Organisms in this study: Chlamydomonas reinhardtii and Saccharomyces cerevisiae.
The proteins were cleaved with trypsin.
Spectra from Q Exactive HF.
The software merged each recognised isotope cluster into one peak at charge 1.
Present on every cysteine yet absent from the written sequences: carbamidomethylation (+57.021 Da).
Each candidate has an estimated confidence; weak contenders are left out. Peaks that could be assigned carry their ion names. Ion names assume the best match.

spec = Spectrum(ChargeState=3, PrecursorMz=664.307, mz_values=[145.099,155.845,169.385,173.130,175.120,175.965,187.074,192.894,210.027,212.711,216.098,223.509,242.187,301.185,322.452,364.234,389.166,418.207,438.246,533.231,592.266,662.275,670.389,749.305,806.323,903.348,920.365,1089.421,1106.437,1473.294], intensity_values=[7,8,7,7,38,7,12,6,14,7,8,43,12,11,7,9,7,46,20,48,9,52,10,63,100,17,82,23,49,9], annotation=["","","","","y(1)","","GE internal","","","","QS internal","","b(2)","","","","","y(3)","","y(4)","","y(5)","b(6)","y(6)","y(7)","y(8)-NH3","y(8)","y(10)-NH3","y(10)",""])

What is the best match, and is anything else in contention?
LKTAQQSQGENGSEDNER [firm, 99%]

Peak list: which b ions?
b2 and b6.